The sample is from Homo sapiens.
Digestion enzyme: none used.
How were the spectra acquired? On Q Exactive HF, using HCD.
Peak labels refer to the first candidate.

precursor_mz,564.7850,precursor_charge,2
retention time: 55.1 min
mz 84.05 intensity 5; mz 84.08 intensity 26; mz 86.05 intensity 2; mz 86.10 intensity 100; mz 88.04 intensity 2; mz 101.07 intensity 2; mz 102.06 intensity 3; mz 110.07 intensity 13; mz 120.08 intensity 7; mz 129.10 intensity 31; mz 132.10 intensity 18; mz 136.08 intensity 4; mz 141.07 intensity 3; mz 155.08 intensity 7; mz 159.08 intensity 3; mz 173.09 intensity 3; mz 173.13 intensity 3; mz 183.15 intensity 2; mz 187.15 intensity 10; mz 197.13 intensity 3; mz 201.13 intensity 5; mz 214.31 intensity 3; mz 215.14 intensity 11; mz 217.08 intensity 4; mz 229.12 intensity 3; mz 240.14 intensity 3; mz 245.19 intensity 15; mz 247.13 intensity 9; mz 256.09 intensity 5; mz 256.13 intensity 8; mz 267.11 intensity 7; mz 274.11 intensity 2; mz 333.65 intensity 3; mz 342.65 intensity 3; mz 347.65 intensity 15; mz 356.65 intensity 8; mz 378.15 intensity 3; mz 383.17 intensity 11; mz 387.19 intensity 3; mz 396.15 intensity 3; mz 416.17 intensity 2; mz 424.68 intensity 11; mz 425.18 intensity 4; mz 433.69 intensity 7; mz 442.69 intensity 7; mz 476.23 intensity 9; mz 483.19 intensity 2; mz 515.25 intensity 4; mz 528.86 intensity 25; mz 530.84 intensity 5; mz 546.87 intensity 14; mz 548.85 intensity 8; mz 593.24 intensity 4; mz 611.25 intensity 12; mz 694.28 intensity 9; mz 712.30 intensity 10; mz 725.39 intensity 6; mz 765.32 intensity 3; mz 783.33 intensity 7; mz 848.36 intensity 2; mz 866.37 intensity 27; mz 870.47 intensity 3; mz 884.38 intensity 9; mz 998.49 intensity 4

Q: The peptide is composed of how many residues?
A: It contains 10 residues.

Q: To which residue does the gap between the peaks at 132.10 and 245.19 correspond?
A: Delta = 113.09; match: leucine or isoleucine (L/I) (residue mass 113.08).

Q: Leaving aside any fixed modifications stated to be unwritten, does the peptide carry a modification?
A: No, there is none to report.

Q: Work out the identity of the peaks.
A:
132.10 y1
245.19 y2
267.11 b2
396.15 b3
483.19 b4
611.25 b5
712.30 b6
356.65 b6++
783.33 b7
884.38 b8
442.69 b8++
378.15 b3-H2O
593.24 b5-H2O
694.28 b6-H2O
347.65 b6-H2O++
765.32 b7-H2O
383.17 b7-H2O++
866.37 b8-H2O
433.69 b8-H2O++
155.08 TA-H2O internal
173.09 TA internal
187.15 TL-CO internal
197.13 TL-H2O internal
215.14 TL internal
217.08 ES internal
84.05 E-H2O immonium
86.10 L/I immonium
101.07 Q immonium
102.06 E immonium
110.07 H immonium

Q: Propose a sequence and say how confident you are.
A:
- HEESQTATLL | confident, 99%

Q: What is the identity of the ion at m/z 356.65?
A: Peak m/z 356.65 -> b6++: the first 6 residues (HEESQT), charge 2+.